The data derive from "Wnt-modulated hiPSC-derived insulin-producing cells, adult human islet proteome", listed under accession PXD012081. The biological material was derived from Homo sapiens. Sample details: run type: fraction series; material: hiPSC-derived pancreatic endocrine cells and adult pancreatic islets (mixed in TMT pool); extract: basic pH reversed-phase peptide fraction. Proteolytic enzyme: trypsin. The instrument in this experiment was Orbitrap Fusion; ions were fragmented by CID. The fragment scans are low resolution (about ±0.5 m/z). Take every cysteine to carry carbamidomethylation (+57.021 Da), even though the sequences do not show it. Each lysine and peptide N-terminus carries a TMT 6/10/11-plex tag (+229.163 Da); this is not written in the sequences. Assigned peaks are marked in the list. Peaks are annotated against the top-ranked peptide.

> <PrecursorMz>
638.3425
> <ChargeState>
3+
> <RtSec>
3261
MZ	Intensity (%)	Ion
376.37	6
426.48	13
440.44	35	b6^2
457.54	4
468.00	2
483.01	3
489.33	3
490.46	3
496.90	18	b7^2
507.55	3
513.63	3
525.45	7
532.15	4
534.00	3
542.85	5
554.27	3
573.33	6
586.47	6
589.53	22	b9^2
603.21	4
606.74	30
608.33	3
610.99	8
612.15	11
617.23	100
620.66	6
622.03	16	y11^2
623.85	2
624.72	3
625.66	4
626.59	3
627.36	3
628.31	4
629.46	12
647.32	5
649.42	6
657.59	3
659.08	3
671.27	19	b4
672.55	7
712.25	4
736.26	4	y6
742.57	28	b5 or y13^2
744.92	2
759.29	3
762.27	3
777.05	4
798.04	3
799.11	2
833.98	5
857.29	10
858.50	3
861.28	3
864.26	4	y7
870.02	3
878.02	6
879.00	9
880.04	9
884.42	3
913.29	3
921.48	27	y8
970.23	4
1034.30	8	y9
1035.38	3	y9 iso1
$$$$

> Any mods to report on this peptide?
Yes, this peptide carries oxidation on M11.

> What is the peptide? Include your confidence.
AQLEAHLGQVM(ox)ESVR [confident]

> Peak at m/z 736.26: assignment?
Assignment for m/z 736.26: y6, i.e. the last 6 residues (VMESVR), charge 1+.

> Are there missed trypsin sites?
There are none.

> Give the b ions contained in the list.
b4, b6, b7 and b9.

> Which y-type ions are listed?
y6, y7, y8, y9 and y11.